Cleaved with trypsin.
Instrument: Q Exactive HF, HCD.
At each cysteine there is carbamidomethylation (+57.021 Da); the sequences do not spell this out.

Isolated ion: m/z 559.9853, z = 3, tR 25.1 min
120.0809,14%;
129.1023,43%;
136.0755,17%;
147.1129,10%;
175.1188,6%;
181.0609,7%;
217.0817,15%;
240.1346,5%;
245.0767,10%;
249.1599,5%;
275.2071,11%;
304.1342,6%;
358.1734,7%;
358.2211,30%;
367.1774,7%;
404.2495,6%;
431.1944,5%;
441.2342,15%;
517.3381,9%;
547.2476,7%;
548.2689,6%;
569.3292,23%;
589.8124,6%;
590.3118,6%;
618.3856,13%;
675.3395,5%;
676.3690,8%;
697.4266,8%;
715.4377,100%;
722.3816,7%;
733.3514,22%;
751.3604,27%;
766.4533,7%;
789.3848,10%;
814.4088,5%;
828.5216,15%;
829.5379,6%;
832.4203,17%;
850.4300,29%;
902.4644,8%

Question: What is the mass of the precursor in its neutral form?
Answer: Mass (neutral) 1676.934 Da, computed as (m/z − 1.00728) × 3.

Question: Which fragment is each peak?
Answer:
129.1023 → y1-H2O
136.0755 → imm(Y)
147.1129 → y1
275.2071 → y2
358.2211 → y6^2+
367.1774 → b7-H2O^2+
404.2495 → y3
441.2342 → internal PTLE
517.3381 → y4
548.2689 → internal PYSTV
569.3292 → internal PTLEK
618.3856 → y5
697.4266 → y6-H2O
715.4377 → y6
733.3514 → b7-H2O
751.3604 → b7
828.5216 → y7
832.4203 → b8-H2O
850.4300 → b8

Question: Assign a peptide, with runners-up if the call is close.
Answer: SSKPYSTVLPTLEKK, 0.99

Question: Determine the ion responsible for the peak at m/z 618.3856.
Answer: m/z 618.3856 represents y5, namely the last 5 residues (TLEKK), charge 1+.